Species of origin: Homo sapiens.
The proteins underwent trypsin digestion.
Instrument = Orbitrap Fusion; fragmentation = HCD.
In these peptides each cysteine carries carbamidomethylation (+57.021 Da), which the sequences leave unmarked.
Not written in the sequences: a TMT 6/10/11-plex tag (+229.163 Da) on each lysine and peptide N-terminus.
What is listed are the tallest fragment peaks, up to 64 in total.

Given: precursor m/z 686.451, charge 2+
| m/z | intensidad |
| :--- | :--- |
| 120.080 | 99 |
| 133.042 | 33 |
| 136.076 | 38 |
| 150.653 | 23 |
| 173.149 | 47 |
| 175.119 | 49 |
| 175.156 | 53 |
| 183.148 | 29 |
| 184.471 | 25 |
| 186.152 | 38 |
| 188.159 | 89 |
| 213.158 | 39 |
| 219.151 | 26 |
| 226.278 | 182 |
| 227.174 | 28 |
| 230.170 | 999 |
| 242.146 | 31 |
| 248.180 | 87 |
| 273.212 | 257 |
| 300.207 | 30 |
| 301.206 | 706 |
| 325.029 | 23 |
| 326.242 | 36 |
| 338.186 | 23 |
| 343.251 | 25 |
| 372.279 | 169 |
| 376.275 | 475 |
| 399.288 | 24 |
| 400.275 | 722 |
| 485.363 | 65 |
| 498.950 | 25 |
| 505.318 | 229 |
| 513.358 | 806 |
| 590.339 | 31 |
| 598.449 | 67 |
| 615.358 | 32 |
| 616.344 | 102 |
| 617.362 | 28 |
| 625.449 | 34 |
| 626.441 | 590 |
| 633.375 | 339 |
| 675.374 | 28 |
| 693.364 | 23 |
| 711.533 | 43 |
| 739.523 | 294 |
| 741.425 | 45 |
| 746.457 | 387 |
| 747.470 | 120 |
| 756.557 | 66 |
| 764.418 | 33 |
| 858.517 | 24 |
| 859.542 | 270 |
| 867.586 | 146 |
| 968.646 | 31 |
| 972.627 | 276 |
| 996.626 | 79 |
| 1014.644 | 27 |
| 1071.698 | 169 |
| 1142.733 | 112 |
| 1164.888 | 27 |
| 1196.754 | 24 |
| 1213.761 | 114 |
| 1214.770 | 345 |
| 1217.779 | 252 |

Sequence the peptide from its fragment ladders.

Since the precursor at m/z 686.451 has charge 2+, its neutral mass is 1370.887 Da.

Take water plus a proton (19.018) as the start and read the y series from the C-terminus:
y1 376.275: +357.257 = K(+229.16)
y2 505.318: +129.043 = E
y3 633.375: +128.057 = Q
y4 746.457: +113.082 = L/I
y5 859.542: +113.085 = L/I
y6 972.627: +113.085 = L/I
y7 1071.698: +99.071 = V
Gap between the last y ion and the whole peptide (MH+): 300.20 = A with the terminal +229.16

b ladder as read from the N-terminus, with a proton (1.007) as the base:
b1 301.206: +300.199 = A with the terminal +229.16
b2 400.275: +99.069 = V
b3 513.358: +113.083 = L/I
b4 626.441: +113.083 = L/I
b5 739.523: +113.082 = L/I
b6 867.586: +128.063 = Q
b7 996.626: +129.040 = E
The last b ion falls 357.26 short of MH+ minus water, which corresponds to K(+229.16)

Spectrum assigned to AVLLLQEK (calc. 1370.890 Da). Caveat: nothing in these steps tells L from I.

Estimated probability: 0.99
Fragment ions: 230.17 tag ion, 513.36 b3, 400.28 b2, 301.21 b1, 626.44 b4, 376.28 y1, 746.46 y4, 633.38 y3, 739.52 b5, 972.63 y6, 859.54 y5, 273.21 a1, 505.32 y2, 1071.70 y7, 372.28 a2, 867.59 b6, 616.34 y3-NH3, 996.63 b7, 598.45 a4, 485.36 a3, 711.53 a5, 213.16 internal VL, 326.24 internal VLL, 227.17 internal LL